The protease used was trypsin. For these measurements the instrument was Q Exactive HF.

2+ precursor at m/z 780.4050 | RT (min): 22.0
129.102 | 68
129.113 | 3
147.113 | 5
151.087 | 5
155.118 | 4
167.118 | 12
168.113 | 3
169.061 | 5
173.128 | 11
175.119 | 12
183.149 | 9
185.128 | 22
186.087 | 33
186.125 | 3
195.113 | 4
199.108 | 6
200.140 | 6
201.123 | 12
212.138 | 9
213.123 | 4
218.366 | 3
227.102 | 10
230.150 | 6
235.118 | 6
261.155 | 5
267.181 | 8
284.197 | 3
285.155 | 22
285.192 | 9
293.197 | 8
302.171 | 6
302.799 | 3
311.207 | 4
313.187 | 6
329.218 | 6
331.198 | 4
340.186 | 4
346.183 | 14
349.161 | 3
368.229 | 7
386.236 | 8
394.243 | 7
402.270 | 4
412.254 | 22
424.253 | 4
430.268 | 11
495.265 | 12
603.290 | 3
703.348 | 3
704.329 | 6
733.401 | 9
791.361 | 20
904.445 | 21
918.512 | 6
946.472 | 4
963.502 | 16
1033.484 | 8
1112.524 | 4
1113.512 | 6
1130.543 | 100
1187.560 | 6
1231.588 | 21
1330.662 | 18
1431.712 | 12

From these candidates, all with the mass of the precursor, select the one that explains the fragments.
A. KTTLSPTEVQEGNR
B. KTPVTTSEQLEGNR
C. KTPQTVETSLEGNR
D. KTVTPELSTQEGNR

KTVTPELSTQEGNR, choice D. Count of matched b and y ions: 7 for A, 6 for B, 5 for C and 14 for D.

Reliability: near certain, 99%
Peak annotations: 1130.543 (y10), 412.254 (b4-H2O), 1231.588 (y11), 904.445 (y8), 791.361 (y7), 1330.662 (y12), 346.183 (y3), 175.119 (y1), 1431.712 (y13), 201.123 (internal TV), 173.128 (internal TV-CO), 430.268 (b4), 227.102 (internal PE), 212.138 (b2-H2O), 1033.484 (y9), 199.108 (internal TP), 704.329 (y6), 230.150 (b2), 302.171 (internal TVT), 1113.512 (y10-NH3), 329.218 (b3), 1112.524 (y10-H2O), 402.270 (a4), 213.123 (b2-NH3), 311.207 (b3-H2O), 340.186 (internal PEL), 603.290 (y5), 129.113 (R immonium)